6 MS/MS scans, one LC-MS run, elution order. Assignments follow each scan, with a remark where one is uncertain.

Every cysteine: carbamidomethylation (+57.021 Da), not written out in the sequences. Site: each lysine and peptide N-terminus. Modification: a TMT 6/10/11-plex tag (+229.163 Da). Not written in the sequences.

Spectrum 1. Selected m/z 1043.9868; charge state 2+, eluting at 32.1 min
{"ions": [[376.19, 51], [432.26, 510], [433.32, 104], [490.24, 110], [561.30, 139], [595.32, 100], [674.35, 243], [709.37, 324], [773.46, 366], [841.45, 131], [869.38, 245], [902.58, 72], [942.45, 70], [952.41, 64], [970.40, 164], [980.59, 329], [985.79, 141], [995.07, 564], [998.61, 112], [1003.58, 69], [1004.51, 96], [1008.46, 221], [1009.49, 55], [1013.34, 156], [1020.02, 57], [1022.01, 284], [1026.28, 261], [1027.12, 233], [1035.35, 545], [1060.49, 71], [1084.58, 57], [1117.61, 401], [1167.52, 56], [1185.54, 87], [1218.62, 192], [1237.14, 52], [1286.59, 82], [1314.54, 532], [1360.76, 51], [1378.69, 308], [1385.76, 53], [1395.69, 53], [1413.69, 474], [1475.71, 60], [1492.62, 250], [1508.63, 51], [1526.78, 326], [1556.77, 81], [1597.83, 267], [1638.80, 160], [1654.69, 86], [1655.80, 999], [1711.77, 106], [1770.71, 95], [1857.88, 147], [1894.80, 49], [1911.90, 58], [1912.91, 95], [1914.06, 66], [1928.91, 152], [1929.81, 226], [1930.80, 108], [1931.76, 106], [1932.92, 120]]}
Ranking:
1. SDYNCTGGTEVLANSNR [high]
Matched intensity: 69%; Protein's organism: Homo sapiens
Peak identities:
| m/z | ion |
|---|---|
| 376.19 | y3 |
| 490.24 | y4 |
| 561.30 | y5 |
| 674.35 | y6 |
| 773.46 | y7 |
| 902.58 | y8 |
| 1003.58 | y9 |
| 1060.49 | y10 |
| 1117.61 | y11 |
| 1218.62 | y12 |
| 1378.69 | y13 |
| 1492.62 | y14 |
| 1655.80 | y15 |
| 1770.71 | y16 |
| 432.26 | b2 |
| 595.32 | b3 |
| 709.37 | b4 |
| 869.38 | b5 |
| 970.40 | b6 |
| 1084.58 | b8 |
| 1185.54 | b9 |
| 1314.54 | b10 |
| 1413.69 | b11 |
| 1526.78 | b12 |
| 1597.83 | b13 |
| 1711.77 | b14 |
| 1912.91 | b16 |
| 1360.76 | y13-H2O |
| 1475.71 | y14-NH3 |
| 1638.80 | y15-NH3 |
| 952.41 | b6-H2O |
| 1167.52 | b9-H2O |
| 1395.69 | b11-H2O |
| 1508.63 | b12-H2O |
| 1894.80 | b16-H2O |
| 841.45 | a5 |
| 942.45 | a6 |
| 1286.59 | a10 |
| 1385.76 | a11 |
| 1035.35 | precursor-H2O++ |
| 433.32 | b2 isotope |
| 1914.06 | b16 isotope |

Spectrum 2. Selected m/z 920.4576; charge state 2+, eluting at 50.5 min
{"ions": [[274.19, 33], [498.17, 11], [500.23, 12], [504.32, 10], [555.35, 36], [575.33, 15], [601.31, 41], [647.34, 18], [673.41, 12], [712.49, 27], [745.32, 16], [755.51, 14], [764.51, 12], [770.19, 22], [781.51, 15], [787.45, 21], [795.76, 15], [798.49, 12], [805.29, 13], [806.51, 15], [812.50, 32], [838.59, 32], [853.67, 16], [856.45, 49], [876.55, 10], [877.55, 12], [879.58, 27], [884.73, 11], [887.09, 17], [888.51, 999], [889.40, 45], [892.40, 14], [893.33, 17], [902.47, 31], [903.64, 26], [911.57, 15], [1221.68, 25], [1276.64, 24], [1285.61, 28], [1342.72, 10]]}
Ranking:
1. GGPGGPPGPLMEQM(ox)GGR [medium]
2. GGPGGPPGPLM(ox)EQMGGR [very low]
Localization is not certain.
Protein's organism: Homo sapiens
Peak identities under the best match:
| m/z | ion |
|---|---|
| 1285.61 | y12 |
| 555.35 | b5 |
| 1276.64 | b12 |

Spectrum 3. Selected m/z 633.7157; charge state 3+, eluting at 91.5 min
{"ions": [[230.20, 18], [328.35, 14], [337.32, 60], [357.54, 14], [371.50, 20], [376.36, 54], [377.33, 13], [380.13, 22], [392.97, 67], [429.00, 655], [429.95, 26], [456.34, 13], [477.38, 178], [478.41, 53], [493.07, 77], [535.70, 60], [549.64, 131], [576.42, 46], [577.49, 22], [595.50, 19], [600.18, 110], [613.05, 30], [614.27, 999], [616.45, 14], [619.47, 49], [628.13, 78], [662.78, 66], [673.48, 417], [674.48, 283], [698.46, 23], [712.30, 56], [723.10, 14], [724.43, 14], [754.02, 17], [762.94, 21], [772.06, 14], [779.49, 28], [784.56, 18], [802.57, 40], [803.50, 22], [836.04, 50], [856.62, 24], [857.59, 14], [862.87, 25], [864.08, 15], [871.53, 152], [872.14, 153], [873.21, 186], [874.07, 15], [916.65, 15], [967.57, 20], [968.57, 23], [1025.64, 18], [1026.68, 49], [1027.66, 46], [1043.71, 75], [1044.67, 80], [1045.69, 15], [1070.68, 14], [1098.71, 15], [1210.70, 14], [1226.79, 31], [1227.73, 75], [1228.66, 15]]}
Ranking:
1. LLREDQLEPVTK [high]
Matched intensity: 62%; Protein's organism: Homo sapiens
Peak identities:
| m/z | ion |
|---|---|
| 376.36 | y1 |
| 477.38 | y2 |
| 576.42 | y3 |
| 673.48 | y4 |
| 337.32 | y4++ |
| 802.57 | y5 |
| 1043.71 | y7 |
| 371.50 | b4++ |
| 856.62 | b5 |
| 429.00 | b5++ |
| 493.07 | b6++ |
| 549.64 | b7++ |
| 1226.79 | b8 |
| 614.27 | b8++ |
| 662.78 | b9++ |
| 712.30 | b10++ |
| 1026.68 | y7-NH3 |
| 967.57 | b6-NH3 |
| 377.33 | y1 isotope |
| 478.41 | y2 isotope |
| 577.49 | y3 isotope |
| 803.50 | y5 isotope |
| 857.59 | b5 isotope |

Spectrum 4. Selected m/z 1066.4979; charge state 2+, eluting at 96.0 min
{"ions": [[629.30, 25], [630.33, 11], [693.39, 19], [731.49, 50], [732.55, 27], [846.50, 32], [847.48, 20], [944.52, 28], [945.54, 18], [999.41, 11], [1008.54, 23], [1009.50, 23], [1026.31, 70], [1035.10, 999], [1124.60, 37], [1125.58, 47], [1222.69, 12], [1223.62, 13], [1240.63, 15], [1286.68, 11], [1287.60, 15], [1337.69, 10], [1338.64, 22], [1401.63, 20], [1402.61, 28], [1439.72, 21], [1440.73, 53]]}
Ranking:
1. M(ox)NSDTVDYDDACLIVR [fairly high]
Matched intensity: 20%; Protein's organism: Homo sapiens
Peak identities:
| m/z | ion |
|---|---|
| 731.49 | y6 |
| 846.50 | y7 |
| 1124.60 | y9 |
| 1338.64 | y11 |
| 1439.72 | y12 |
| 693.39 | b4 |
| 1008.54 | b7 |
| 1286.68 | b9 |
| 1401.63 | b10 |
| 944.52 | y8-NH3 |
| 732.55 | y6 isotope |
| 847.48 | y7 isotope |
| 945.54 | y8-NH3 isotope |

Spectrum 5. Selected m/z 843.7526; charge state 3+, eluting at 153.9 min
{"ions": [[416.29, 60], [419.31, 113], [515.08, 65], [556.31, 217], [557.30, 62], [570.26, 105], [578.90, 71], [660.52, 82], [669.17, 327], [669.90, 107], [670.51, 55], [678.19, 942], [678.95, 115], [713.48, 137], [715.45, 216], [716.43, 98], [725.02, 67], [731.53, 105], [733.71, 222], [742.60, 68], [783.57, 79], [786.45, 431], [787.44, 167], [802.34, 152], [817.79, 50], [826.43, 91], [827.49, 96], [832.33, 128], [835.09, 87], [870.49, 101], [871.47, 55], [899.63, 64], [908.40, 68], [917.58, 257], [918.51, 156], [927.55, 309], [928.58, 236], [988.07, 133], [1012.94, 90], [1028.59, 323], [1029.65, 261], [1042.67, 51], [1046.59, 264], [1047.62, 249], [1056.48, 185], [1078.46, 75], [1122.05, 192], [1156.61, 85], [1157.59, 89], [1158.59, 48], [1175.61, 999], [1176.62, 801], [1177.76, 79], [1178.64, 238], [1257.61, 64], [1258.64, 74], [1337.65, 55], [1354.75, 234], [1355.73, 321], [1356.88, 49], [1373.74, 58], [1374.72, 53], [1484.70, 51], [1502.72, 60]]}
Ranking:
1. GWLEAMEEPTQTGSNLHMLR [high]
Matched intensity: 69%; Protein's organism: Homo sapiens
Peak identities:
| m/z | ion |
|---|---|
| 419.31 | y3 |
| 556.31 | y4 |
| 783.57 | y6 |
| 870.49 | y7 |
| 927.55 | y8 |
| 1028.59 | y9 |
| 1156.61 | y10 |
| 578.90 | y10++ |
| 1257.61 | y11 |
| 1354.75 | y12 |
| 678.19 | y12++ |
| 715.45 | b4 |
| 786.45 | b5 |
| 917.58 | b6 |
| 1046.59 | b7 |
| 1175.61 | b8 |
| 1373.74 | b10 |
| 802.34 | b12++ |
| 1056.48 | b17++ |
| 1157.59 | b8-H2O |
| 1355.73 | b10-H2O |
| 1484.70 | b11-NH3 |
| 557.30 | y4 isotope |
| 716.43 | b4 isotope |
| 787.44 | b5 isotope |
| 871.47 | y7 isotope |
| 918.51 | b6 isotope |
| 928.58 | y8 isotope |
| 1029.65 | y9 isotope |
| 1158.59 | b8-H2O isotope |
| 1176.62 | b8 isotope |
| 1356.88 | b10-H2O isotope |
| 1374.72 | b10 isotope |

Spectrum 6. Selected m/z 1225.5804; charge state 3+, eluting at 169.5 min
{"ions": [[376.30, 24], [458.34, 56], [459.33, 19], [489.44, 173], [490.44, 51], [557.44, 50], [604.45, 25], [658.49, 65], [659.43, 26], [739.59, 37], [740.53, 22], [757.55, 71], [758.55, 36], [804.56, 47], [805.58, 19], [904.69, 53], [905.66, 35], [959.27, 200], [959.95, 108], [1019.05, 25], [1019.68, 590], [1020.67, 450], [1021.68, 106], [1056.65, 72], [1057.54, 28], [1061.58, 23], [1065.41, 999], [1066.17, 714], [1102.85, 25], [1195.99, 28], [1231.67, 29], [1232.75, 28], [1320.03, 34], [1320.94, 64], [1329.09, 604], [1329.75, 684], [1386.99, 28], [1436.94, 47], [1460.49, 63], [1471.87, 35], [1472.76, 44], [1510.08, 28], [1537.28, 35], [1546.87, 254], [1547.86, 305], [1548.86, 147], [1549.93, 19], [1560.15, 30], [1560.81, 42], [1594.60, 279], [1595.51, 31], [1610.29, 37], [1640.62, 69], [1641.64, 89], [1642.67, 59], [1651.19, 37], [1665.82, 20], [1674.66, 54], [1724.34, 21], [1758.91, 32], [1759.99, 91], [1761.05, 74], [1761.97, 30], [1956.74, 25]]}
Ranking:
1. VEVTVFDPDSLDPDRCESCYGAEAEDIK [high]
Matched intensity: 58%; Protein's organism: Homo sapiens
Peak identities:
| m/z | ion |
|---|---|
| 376.30 | y1 |
| 489.44 | y2 |
| 604.45 | y3 |
| 804.56 | y5 |
| 1061.58 | y8 |
| 959.27 | y14++ |
| 1065.41 | y16++ |
| 1329.09 | y21++ |
| 458.34 | b2 |
| 557.44 | b3 |
| 658.49 | b4 |
| 757.55 | b5 |
| 904.69 | b6 |
| 1019.68 | b7 |
| 1231.67 | b9 |
| 1546.87 | b12 |
| 1758.91 | b14 |
| 1102.85 | b17++ |
| 739.59 | b5-H2O |
| 1641.64 | b27-H2O++ or b27-NH3++ |
| 459.33 | b2 isotope |
| 490.44 | y2 isotope |
| 659.43 | b4 isotope |
| 740.53 | b5-H2O isotope |
| 758.55 | b5 isotope |
| 805.58 | y5 isotope |
| 905.66 | b6 isotope |
| 1020.67 | b7 isotope |
| 1232.75 | b9 isotope |
| 1547.86 | b12 isotope |

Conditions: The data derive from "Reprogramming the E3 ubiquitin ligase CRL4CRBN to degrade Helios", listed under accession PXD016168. Source organism: Homo sapiens. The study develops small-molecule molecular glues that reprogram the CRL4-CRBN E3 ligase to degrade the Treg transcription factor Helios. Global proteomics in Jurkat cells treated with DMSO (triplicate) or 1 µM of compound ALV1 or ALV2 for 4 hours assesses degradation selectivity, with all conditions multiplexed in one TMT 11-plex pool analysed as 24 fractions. The sample: run type: fraction series; strain: Jurkat; material: cells; health: T-cell acute lymphoblastic leukemia cell line; time: 4 hours; tmt channels: vehicle (DMSO) x3, ALV1 1 µM, ALV2 1 µM; fraction: 22. Proteolysis was carried out with trypsin. Mass spectrometer: Orbitrap Fusion Lumos. Fragmentation method: CID. Expect fragment mass errors of up to 0.5 m/z.